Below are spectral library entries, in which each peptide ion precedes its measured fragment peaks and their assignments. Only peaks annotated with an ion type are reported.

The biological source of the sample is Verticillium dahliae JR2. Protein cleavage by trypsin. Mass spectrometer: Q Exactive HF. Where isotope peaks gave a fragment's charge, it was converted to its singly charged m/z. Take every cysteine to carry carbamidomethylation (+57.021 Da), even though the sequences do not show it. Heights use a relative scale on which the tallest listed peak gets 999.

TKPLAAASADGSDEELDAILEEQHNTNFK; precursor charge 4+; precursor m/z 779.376
> [230.150,190] <b2+>
> [282.181,204] <internal PLA>
> [294.182,83] <y2+>
> [300.154,188] <internal LDA>
> [353.218,188] <internal PLAA>
> [374.118,105] <internal DEE>
> [424.255,150] <internal PLAAA>
> [509.270,82] <y4+>
> [582.367,91] <b6+>
> [623.318,185] <y5+>
> [653.400,156] <b7+>
> [722.372,126] <y12++>
> [760.381,193] <y6+>
> [871.400,68] <y7-NH3+>
> [888.444,89] <y7+>
> [926.501,68] <b10+>
> [965.474,68] <y16++>
> [1017.474,293] <y8+>
> [1086.470,76] <y19-NH3++>
> [1128.505,104] <y9-H2O+>
> [1146.520,389] <y9+>
> [1241.578,88] <y10-H2O+>
> [1259.601,999] <y10+>
> [1372.690,181] <y11+>
> [1443.717,67] <y12+>
> [1558.754,69] <y13+>
> [1671.831,180] <y14+>
> [1800.873,175] <y15+>
> [2189.003,91] <y19+>
Conf.: 0.99

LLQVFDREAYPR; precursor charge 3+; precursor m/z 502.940
> [120.081,188] <immonium F>
> [136.076,183] <immonium Y>
> [158.092,28] <y1-NH3+>
> [175.119,183] <y1+>
> [199.181,999] <a2+>
> [200.139,159] <internal QV-CO>
> [227.175,197] <b2+>
> [228.134,33] <internal QV>
> [242.150,104] <internal LQ>
> [255.145,255] <y2-NH3+>
> [272.172,149] <y2+>
> [355.234,27] <b3+>
> [435.238,40] <y3+>
> [506.271,164] <y4+>
> [631.817,52] <y10-H2O++>
> [635.320,43] <y5+>
> [791.415,191] <y6+>
> [1036.484,50] <y8-NH3+>
> [1053.510,123] <y8+>
> [1152.579,233] <y9+>
> [1263.610,288] <y10-NH3+>
> [1280.639,563] <y10+>
> [1393.724,276] <y11+>
Conf.: 0.99